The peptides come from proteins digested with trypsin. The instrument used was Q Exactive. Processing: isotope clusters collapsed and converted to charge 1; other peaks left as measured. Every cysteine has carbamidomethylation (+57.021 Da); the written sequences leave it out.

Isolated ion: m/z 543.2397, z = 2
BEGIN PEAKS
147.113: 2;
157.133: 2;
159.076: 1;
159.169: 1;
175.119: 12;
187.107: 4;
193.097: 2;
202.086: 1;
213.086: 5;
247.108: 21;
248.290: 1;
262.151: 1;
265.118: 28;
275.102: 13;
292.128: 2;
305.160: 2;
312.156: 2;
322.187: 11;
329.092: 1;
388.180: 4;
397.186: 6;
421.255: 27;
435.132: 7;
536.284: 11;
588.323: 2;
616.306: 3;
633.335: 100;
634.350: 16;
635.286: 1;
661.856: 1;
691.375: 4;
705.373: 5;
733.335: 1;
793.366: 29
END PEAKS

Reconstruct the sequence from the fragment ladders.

Converting the precursor at m/z 543.2397 (2+) to neutral mass gives 1084.465 Da.

y ions: C-terminus first, starting mass water plus a proton (19.018):
y1 175.119: +156.101 = R
y2 322.187: +147.068 = F
y3 421.255: +99.068 = V
y4 536.284: +115.029 = maybe D
y5 633.335: +97.051 = P
y6 793.366: +160.031 = C(+57.02)
MH+ minus the last y ion: 292.11 = a gap (could be E + Y, in either order)

Result: <292.11>CP<115.029>VFR, incomplete where a mass is shown.

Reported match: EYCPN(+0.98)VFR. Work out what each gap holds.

- EY: calculated 292.106, observed 292.11
- N(+0.98): calculated 115.027, observed 115.029
Calculated mass 1084.465 Da; observed 1084.465 Da.

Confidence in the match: 0.99
Peak annotations: y1 at 175.119, internal PN(+0.98) at 213.086, a2 at 265.118, b2-H2O at 275.102, y2-NH3 at 305.160, internal PN(+0.98)V at 312.156, y2 at 322.187, y6^2+ at 397.186, y3 at 421.255, b3-H2O at 435.132, y4 at 536.284, y5-NH3 at 616.306, y5 at 633.335, y6 at 793.366